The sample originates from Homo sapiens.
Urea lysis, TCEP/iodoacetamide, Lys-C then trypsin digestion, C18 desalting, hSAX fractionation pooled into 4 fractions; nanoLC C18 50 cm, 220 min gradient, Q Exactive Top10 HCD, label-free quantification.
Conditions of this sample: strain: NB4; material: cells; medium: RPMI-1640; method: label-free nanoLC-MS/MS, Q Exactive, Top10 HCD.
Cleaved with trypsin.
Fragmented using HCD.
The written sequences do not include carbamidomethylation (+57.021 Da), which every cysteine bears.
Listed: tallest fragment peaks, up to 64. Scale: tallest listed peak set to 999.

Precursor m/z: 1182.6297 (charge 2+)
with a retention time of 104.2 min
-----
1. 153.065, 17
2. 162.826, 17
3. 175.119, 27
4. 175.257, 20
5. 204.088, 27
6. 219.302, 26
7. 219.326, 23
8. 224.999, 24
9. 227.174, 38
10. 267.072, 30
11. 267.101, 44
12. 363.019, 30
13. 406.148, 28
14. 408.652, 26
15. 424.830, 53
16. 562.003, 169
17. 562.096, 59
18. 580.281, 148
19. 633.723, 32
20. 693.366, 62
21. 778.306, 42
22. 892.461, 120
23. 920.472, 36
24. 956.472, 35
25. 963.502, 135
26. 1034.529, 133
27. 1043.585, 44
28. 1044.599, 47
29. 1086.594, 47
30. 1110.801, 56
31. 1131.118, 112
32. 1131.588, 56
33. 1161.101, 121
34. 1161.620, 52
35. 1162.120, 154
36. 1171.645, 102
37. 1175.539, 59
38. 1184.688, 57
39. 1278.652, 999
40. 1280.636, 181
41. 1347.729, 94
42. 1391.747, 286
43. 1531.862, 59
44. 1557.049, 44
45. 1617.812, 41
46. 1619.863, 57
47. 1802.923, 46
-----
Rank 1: [+43.0058]-LLEFNQGKLPFAAAQIGNSFR 60%; else LLEFNQGK[+43.0058]LPFAAAQIGNSFR 30%
These differ only in where the modification sits.
Source protein: Glycine--tRNA ligase (GARS1, P41250)
Location: 311-331
Protein's organism: Homo sapiens
Precursor neutral mass: 2363.245 Da
Interpreted peaks, assuming the first:
* 175.119 = y1
* 580.281 = y5
* 693.366 = y6
* 892.461 = y8
* 963.502 = y9
* 1034.529 = y10
* 1278.652 = y12
* 1391.747 = y13
* 1086.594 = b9
* 956.472 = b8-NH3